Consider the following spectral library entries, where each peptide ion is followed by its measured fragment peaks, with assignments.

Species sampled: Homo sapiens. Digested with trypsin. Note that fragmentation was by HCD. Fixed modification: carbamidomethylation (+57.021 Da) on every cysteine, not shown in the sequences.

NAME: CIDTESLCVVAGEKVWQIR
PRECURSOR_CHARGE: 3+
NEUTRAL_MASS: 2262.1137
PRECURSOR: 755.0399
|No.|Product m/z|I(rel)|Ion|
|-----|-----|-----|-----|
|1|246.125|1.00|a_2|
|2|310.156|0.39||
|3|1086.600|0.36|y_9|
|4|129.101|0.35||
|5|1185.667|0.26|y_10|
|6|587.332|0.25||
|7|136.075|0.25||
|8|1015.564|0.23|y_8|
|9|133.042|0.22|a_1|
|10|120.080|0.21||
|11|995.499|0.20|y_17^2|
|12|701.367|0.19||
|13|175.118|0.18|y_1|
|14|110.071|0.16||
|15|274.120|0.15|b_2|
|16|1444.764|0.12|y_12|
|17|229.099|0.11||
|18|638.368|0.11||
|19|1284.735|0.10|y_11|
|20|389.146|0.10|b_3|
|21|814.456|0.10||
|22|602.337|0.10|y_4|
|23|822.943|0.09|y_14^2|
|24|1131.582|0.09||
|25|201.122|0.08|internal SL|
|26|722.885|0.08|y_12^2|
|27|1111.081|0.07||
|28|248.068|0.07||
|29|937.985|0.07|y_16^2|
|30|294.168|0.07||
|31|829.501|0.06|y_6|
|32|361.152|0.06|a_3|
|33|987.487|0.06||
|34|712.337|0.06||
|35|953.842|0.06||
|36|1149.569|0.05||
|37|1036.482|0.05|b_18-NH3^2|
|38|415.142|0.05||
|39|566.293|0.05||
|40|525.281|0.04||
Assignment confidence: near certain, 99%

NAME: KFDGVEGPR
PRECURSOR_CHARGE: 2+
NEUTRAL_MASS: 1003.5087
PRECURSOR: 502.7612
|No.|Product m/z|I(rel)|Ion|
|-----|-----|-----|-----|
|1|876.420|1.00|y_8|
|2|129.102|0.86||
|3|729.351|0.82|y_7|
|4|614.325|0.47|y_6|
|5|110.071|0.24||
|6|157.133|0.23||
|7|329.193|0.23|y_3|
|8|821.399|0.22||
|9|494.247|0.15|parent-NH3^2|
|10|231.149|0.11||
|11|692.356|0.11||
|12|458.235|0.09|y_4|
|13|175.119|0.09|y_1|
|14|886.404|0.07||
|15|120.081|0.07|imm(F)|
|16|185.128|0.07||
|17|276.170|0.07|b_2|
|18|312.166|0.06|y_3-NH3|
|19|225.098|0.06||
|20|391.198|0.05|b_3|
|21|803.388|0.05||
|22|255.145|0.05|y_2-NH3|
|23|258.160|0.05|b_2-H2O|
|24|299.061|0.05||
|25|591.309|0.05||
|26|375.234|0.04||
|27|718.427|0.04||
|28|557.304|0.04|y_5|
|29|846.486|0.03||
|30|717.424|0.03||
|31|493.755|0.03|parent-H2O^2|
|32|490.261|0.03||
|33|712.323|0.03|y_7-NH3|
|34|374.170|0.02|b_3-NH3|
|35|415.036|0.02||
|36|532.328|0.02||
|37|373.187|0.02|b_3-H2O|
|38|983.549|0.02||
|39|676.324|0.02|b_6|
|40|648.332|0.01|a_6|
Assignment confidence: near certain, 99%